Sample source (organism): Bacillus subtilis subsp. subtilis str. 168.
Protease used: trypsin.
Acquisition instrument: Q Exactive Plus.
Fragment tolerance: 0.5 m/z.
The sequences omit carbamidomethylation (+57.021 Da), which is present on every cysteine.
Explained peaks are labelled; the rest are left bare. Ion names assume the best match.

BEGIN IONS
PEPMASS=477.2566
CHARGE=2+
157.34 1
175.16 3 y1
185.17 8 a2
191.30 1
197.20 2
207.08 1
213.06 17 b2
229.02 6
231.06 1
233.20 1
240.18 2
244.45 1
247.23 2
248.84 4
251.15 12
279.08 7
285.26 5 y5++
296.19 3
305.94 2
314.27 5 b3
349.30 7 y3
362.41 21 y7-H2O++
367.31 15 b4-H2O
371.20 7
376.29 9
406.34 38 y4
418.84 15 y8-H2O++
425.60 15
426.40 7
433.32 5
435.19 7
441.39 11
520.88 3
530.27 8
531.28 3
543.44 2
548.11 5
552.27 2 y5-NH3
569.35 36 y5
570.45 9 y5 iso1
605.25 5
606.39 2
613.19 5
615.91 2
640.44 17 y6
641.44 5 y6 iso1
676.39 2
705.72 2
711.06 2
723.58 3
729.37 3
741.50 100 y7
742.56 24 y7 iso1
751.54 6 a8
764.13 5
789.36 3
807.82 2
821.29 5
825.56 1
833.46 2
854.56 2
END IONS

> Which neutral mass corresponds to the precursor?
Applying (m/z − 1.00728) × 2 yields 952.499 Da.

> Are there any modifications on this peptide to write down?
No, there is none to report.

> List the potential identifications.
VITAYGSSR
P(correct): 0.99

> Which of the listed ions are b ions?
b2 and b3.

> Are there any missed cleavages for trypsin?
None present.

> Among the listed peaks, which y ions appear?
y1, y3, y4, y5, y6 and y7.